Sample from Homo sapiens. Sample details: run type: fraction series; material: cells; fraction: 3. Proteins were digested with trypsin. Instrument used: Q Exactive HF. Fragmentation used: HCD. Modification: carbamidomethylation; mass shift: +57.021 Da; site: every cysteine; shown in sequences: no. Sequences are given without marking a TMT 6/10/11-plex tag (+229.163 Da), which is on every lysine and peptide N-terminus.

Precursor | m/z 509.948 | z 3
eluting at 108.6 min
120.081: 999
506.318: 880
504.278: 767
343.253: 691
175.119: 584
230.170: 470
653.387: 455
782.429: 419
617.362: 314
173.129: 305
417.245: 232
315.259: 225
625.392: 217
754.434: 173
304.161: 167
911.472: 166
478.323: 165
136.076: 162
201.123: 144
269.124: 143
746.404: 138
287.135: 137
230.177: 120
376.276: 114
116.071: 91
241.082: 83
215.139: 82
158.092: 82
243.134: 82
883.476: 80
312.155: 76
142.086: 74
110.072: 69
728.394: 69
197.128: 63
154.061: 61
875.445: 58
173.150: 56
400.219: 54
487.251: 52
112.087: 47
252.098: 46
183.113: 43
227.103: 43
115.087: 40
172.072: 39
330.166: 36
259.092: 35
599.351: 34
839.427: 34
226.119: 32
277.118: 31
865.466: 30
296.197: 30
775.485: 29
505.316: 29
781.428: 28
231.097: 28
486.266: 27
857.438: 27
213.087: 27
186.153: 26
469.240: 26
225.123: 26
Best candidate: LYFEELSLER [secure, 99%]
Mods: only the fixed ones
Monoisotopic mass: 1526.8183 Da
Share of listed intensity explained: 88%
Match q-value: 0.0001
Protein's organism: Homo sapiens
Neutral mass: 1526.822 Da
Order not shown by the fragments: none
Peak labels:
112.087 imm R-NH3
120.081 imm F
136.076 imm Y
158.092 y1-NH3
173.129 internal LS-CO
175.119 y1
183.113 internal LS-H2O
201.123 internal LS
215.139 internal EL-CO
225.123 internal EL-H2O
230.170 cleaved tag
231.097 internal EE-CO
241.082 internal EE-H2O
243.134 internal EL
259.092 internal EE
277.118 internal FE
287.135 y2-NH3
304.161 y2
312.155 internal ELS-H2O
315.259 a1
330.166 internal ELS
343.253 b1
400.219 y3-NH3
417.245 y3
478.323 a2
486.266 y4-H2O
487.251 y4-NH3
504.278 y4
506.318 b2
599.351 y5-H2O
617.362 y5
625.392 a3
653.387 b3
728.394 y6-H2O
746.404 y6
754.434 a4
782.429 b4
857.438 y7-H2O
875.445 y7
883.476 a5
911.472 b5